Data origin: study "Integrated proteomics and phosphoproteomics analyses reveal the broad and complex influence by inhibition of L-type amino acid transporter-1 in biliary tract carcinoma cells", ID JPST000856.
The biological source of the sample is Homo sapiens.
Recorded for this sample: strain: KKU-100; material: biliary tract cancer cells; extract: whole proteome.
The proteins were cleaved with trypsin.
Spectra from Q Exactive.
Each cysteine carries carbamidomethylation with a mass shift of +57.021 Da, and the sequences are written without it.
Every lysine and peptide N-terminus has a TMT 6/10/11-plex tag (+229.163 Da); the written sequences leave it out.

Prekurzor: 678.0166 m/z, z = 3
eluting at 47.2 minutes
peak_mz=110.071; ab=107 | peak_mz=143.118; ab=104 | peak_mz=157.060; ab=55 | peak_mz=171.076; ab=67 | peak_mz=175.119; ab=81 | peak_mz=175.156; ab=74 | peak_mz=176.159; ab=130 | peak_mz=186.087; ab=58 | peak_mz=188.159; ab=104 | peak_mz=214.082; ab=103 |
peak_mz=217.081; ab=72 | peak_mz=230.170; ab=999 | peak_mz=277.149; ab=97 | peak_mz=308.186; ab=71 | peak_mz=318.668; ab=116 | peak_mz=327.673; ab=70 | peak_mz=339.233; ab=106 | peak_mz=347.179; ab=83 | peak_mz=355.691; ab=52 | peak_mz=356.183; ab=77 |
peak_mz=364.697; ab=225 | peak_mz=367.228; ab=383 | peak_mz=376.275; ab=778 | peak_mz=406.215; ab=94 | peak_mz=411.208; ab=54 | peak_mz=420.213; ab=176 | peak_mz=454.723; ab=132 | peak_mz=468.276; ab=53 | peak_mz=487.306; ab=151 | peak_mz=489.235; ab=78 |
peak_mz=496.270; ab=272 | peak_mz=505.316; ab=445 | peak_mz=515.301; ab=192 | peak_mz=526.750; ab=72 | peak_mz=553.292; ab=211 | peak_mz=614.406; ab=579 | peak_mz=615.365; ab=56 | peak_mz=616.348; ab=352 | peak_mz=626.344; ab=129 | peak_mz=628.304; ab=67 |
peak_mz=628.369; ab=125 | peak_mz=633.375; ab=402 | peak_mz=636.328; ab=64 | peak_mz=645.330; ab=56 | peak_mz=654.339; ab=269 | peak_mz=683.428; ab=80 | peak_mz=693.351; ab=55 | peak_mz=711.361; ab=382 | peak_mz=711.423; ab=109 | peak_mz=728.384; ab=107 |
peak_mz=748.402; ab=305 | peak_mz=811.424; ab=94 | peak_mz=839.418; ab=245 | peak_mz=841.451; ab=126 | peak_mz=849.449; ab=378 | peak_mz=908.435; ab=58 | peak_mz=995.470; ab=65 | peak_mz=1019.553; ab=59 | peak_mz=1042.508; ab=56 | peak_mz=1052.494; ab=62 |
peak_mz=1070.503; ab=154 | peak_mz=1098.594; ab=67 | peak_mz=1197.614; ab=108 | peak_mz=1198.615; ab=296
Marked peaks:
mz,ion
230.170,tag ion
376.275,y1
505.316,y2
633.375,y3
367.228,b1
711.361,b5
849.449,y5
616.348,y3-17
748.402,y4
496.270,b2
654.339,b4
839.418,b6
553.292,b3
420.213,b6^2
1070.503,b9
487.306,y2-18
454.723,b7-18^2
626.344,a4
318.668,b4-18^2
110.071,imm H
339.233,a1
277.149,b3^2
811.424,a6
347.179,b5-18^2
356.183,b5^2
217.081,int(TD)
526.750,b9-18^2
308.186,y3-18^2
327.673,b4^2
995.470,b8-18
636.328,b4-18
1052.494,b9-18
1019.553,y7
908.435,b7-18
186.087,int(GQ)
1042.508,a9
615.365,y3-18
693.351,b5-18
411.208,b6-18^2
468.276,a2
Peptide candidates:
* HEGTGQSSGITDQEK - 0.99
Monoisotopic mass: 2031.0275 Da
Precursor error: +0.3 ppm
Matched intensity: 72%
Backbone bonds with an ion: 13 of 14
Species: Homo sapiens
Precursor neutral mass: 2031.028 Da
Order not shown by the fragments: none